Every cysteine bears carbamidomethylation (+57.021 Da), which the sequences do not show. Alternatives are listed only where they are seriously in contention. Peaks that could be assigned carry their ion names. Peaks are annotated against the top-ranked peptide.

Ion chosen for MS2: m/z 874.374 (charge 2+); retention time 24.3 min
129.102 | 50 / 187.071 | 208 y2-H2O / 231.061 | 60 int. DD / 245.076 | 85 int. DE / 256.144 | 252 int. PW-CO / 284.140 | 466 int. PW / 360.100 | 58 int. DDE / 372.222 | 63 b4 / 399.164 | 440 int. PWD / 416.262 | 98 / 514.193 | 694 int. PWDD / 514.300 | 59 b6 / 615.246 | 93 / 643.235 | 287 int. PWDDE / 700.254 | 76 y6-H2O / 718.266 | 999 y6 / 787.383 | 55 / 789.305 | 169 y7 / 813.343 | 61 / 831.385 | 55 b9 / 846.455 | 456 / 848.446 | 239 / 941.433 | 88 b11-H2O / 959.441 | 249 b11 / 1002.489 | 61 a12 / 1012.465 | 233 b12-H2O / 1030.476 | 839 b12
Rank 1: AKATAASDDGAAPWDDEG (prob. 0.90)
Mods: none; Monoisotopic mass: 1746.7333 Da; Protein's organism: Caulobacter vibrioides; Precursor neutral mass: 1746.733 Da

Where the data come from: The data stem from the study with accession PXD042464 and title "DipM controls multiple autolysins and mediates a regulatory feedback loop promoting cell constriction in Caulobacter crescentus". The sample analysed here came from Caulobacter vibrioides. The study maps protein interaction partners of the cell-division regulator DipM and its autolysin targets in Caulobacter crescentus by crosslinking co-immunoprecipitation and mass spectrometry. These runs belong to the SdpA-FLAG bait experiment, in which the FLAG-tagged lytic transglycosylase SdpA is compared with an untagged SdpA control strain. Conditions of this sample: strain: NA1000 derivative; material: cells; extract: anti-FLAG co-immunoprecipitation after formaldehyde crosslinking. Protein cleavage by trypsin. How were the spectra acquired? On Q Exactive Plus, using HCD.